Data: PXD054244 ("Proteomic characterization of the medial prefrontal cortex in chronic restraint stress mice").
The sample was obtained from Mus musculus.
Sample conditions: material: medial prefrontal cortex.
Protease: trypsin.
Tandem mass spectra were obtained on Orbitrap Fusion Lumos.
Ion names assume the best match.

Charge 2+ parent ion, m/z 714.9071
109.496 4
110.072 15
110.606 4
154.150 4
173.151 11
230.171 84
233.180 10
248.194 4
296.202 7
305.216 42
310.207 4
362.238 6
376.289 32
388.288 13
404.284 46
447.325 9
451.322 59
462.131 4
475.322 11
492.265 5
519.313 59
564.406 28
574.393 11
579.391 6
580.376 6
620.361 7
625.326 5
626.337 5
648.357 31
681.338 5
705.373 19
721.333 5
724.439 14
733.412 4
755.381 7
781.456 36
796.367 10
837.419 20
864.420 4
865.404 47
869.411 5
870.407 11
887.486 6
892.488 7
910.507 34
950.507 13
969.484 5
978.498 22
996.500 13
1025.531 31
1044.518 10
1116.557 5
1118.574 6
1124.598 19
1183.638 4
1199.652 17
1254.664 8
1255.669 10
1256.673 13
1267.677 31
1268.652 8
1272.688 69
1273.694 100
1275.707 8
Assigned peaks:
451.322,y1 +K(+304.21)
564.406,y2 +L
724.439,y3 +C(+57.02)
781.456,y4 +G
910.507,y5 +E
1025.531,y6 +D
404.284,b1 +(+304.21)-V
519.313,b2 +D
648.357,b3 +E
705.373,b4 +G
865.404,b5 +C(+57.02)
978.498,b6 +L
892.488,y5-H2O
376.289,a1
620.361,a3
837.419,a5
462.131,internal-DEGC(+57.02)
305.216,intact tag
Sequence: (+304.21)-VDEGC(+57.02)LK(+304.21), probability 99%
PTMs: a TMTpro tag on the N-terminus, carbamidomethylation on C5 and a TMTpro tag on K7; Formula: C49[13C]14H107N11[15N]4O19S; Error: +4.0 ppm; Explained intensity: 46%; Bonds covered: 6 of 6